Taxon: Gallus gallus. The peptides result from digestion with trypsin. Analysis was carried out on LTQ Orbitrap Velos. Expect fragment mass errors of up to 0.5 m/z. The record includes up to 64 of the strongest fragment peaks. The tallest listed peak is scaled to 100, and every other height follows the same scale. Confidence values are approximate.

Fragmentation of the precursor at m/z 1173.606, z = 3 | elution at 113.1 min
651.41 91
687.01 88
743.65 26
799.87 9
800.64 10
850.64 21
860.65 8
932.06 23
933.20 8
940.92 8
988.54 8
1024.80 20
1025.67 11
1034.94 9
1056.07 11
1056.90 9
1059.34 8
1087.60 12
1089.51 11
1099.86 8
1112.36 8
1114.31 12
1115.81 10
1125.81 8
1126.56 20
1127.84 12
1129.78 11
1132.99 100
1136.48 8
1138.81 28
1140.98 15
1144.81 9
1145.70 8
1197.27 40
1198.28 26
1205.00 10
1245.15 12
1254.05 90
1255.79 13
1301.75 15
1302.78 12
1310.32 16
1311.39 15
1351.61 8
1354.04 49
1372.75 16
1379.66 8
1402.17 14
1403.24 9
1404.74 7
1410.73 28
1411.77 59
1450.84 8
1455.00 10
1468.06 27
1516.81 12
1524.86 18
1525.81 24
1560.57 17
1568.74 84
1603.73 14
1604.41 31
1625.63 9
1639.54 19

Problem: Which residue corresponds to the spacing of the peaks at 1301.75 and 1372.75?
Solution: gap=71.00; residue=alanine (A); residue mass=71.04

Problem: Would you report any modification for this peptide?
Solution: No modifications to list.

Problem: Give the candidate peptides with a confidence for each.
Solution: AAVAASDLNSLLESEGQYTLLAPTNEAFEKIPR
P(correct): 0.99
Close rivals: none in contention

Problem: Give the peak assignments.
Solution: 860.65 (y7), 1301.75 (y11), 651.41 (y11²⁺), 1372.75 (y12), 687.01 (y12²⁺), 743.65 (y13²⁺), 850.64 (y15²⁺), 932.06 (y16²⁺), 1024.80 (y18²⁺), 1089.51 (y19²⁺), 1132.99 (y20²⁺), 1197.27 (y21²⁺), 1254.05 (y22²⁺), 1310.32 (y23²⁺), 1354.04 (y24²⁺), 1410.73 (y25²⁺), 1524.86 (y27²⁺), 1568.74 (y28²⁺), 1603.73 (y29²⁺), 1639.54 (y30²⁺), 1126.56 (b12), 1255.79 (b13), 1302.78 (y11 M+1)

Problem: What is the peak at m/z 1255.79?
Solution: The peak at m/z 1255.79 comes from b13, that is, the first 13 residues (AAVAASDLNSLLE), charge 1+.

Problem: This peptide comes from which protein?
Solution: Transforming growth factor-beta-induced protein ig-h3 (TGFBI, A0A8V0YG54), residues 270 to 302 (other genes whose proteins hold it: 1).